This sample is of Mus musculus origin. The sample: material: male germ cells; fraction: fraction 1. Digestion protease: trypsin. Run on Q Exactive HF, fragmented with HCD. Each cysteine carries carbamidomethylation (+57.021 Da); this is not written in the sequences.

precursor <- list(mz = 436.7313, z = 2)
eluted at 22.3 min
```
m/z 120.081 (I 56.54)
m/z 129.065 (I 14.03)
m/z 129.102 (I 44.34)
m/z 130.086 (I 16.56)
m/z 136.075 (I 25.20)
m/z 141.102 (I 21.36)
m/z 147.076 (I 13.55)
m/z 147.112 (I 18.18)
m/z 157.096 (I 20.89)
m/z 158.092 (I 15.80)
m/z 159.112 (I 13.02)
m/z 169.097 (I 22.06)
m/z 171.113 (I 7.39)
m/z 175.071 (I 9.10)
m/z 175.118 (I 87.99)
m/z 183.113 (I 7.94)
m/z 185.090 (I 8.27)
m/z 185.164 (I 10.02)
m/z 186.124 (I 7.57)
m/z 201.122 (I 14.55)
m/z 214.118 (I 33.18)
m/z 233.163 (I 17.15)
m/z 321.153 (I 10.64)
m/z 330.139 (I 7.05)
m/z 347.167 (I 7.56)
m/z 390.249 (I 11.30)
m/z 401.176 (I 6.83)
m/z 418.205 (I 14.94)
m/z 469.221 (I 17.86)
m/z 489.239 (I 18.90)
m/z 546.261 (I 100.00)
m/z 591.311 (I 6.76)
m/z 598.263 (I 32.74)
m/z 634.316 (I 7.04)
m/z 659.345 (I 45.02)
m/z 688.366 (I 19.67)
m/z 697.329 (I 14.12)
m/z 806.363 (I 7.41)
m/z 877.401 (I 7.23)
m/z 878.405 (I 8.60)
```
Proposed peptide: GGVLGAAGDR
Estimated probability: 99%
Mods: none
Molecular formula: C35H61N13O13
Explained intensity: 52%
Cleavages seen: 6 of 9
Neutral mass: 871.448 Da
Order not fixed by the main ion series: G1-V3, G8-D9
Matched peaks: 175.118 y1, 347.167 y3, 418.205 y4, 489.239 y5, 546.261 y6, 659.345 y7, 214.118 b3, 158.092 y1-17, 330.139 y3-17, 401.176 y4-17, 186.124 a3, 129.065 internal GA, 129.102 internal GV-28, 157.096 internal GV, 171.113 internal LG